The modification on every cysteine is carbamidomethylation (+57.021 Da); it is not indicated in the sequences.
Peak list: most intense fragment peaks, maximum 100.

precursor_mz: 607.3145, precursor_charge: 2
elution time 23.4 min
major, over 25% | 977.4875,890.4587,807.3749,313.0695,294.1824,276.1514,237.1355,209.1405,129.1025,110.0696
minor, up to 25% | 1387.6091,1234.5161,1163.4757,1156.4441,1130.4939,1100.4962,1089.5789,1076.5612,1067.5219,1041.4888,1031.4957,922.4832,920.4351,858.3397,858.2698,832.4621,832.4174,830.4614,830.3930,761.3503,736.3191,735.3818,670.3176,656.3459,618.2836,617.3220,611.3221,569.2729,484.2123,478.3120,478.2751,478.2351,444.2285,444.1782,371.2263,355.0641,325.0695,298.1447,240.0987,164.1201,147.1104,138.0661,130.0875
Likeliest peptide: HVSPAEDALFK
Assignment confidence: high
Modifications: none | Molecular formula: C55H84N14O17 | Intensity explained: 57% | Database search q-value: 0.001 | Protein: RNA-binding KH domain-containing protein RCF3 isoform X2 (LOC101492037, A0A1S3DXB3) | Protein positions: 107-117 | Order not fixed by the main ion series: P4-D7
Identified fragments:
  147.1104 y(1) +K
  294.1824 y(2) +F
  890.4587 y(8)
  977.4875 y(9) +S
  1076.5612 y(10) +V
  237.1355 b(2) +HV
  736.3191 b(7)
  807.3749 b(8) +A
  920.4351 b(9) +L
  1067.5219 b(10) +F
  129.1025 y(1)-H2O
  130.0875 y(1)-NH3
  209.1405 a(2)
  110.0696 immonium H

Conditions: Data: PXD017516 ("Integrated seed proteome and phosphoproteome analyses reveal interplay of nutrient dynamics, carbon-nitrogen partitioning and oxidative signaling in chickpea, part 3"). This sample is of Cicer arietinum origin. Enzyme used for proteolysis: trypsin. The measurements were made on TripleTOF 6600.